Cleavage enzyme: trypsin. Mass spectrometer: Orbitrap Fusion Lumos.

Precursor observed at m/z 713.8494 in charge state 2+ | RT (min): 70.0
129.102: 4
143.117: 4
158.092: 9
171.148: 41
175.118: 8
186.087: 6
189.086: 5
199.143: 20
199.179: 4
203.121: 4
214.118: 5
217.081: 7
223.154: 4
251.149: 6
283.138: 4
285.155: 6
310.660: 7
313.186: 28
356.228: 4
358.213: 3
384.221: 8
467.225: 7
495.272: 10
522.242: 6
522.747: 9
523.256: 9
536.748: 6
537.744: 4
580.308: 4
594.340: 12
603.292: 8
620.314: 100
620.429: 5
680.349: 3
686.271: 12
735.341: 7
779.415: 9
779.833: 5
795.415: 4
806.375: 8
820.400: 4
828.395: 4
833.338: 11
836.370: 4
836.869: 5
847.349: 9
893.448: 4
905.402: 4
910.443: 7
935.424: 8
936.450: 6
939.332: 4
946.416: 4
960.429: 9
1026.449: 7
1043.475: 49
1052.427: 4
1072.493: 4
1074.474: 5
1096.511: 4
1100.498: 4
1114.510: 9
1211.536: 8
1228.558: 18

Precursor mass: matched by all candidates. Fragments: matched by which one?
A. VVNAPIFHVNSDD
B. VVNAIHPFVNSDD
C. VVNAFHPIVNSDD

Answer: A (VVNAPIFHVNSDD).

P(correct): 99%
Ions assigned: [(171.15, "a2"), (199.14, "b2"), (283.14, "int(NAP)"), (285.16, "int(VNA)"), (313.19, "b3"), (356.23, "a4"), (358.21, "int(PIF)"), (384.22, "b4"), (495.27, "int(PIFH)"), (522.24, "y9²⁺"), (594.34, "int(PIFHV)"), (686.27, "y6"), (833.34, "y7"), (946.42, "y8"), (1026.45, "y9-NH3"), (1043.48, "y9"), (1096.51, "y10-H2O"), (1114.51, "y10"), (1211.54, "y11-NH3"), (1228.56, "y11")]